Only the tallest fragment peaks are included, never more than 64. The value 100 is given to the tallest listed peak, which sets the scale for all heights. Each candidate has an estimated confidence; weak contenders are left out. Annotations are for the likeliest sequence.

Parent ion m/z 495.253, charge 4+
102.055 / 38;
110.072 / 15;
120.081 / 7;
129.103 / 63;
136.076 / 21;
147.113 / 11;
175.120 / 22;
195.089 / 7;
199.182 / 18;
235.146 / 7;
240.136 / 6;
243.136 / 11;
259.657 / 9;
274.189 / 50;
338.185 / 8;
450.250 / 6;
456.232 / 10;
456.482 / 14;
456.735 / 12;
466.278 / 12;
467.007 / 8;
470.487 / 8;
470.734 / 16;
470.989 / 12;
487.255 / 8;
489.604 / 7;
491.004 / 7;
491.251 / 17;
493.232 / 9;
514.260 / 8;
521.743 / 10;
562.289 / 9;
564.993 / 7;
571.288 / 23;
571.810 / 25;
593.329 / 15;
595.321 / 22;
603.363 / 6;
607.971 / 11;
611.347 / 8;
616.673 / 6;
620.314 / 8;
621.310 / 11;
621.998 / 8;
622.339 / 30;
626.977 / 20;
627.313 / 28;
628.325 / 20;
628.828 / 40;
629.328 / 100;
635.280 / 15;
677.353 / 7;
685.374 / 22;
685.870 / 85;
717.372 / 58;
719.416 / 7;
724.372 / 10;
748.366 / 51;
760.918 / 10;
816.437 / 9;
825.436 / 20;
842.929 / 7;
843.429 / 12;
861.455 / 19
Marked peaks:
102.055 → imm. E
110.072 → imm. H
129.103 → a2
136.076 → imm. Y
175.120 → y1
338.185 → y2
456.232 → y14++++
456.482 → y14++++ iso1
456.735 → y14++++ iso2
466.278 → y3
470.487 → y15++++
470.734 → y15++++ iso1
470.989 → y15++++ iso2
491.004 → precursor-NH3++++
491.251 → precursor-NH3++++ iso1
514.260 → b9++
562.289 → y13+++
571.288 → b10++
595.321 → y4
607.971 → y14+++
626.977 → y15+++
627.313 → y15+++ iso1
717.372 → b7-H2O
724.372 → y5
842.929 → y13++
843.429 → y13++ iso1
Assignment: VGHIDRGYENLEEKYR
ID confidence: high, 99%
Modified residues: none
Intensity explained: 41%
Backbone bonds with an ion: 10 of 15
Order not fixed by the main ion series: I4-E9

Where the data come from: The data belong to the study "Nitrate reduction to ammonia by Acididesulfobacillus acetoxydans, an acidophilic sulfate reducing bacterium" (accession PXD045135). The sample was sourced from Acididesulfobacillus acetoxydans. Sample conditions: strain: DSM 29876; material: cells; medium: anoxic basal medium with glycerol and yeast extract; time: mid-exponential phase; treatment: sulfate as electron acceptor (20 mM sulfate). Digestion enzyme: trypsin. Recorded with HCD fragmentation (instrument: Orbitrap Exploris 480).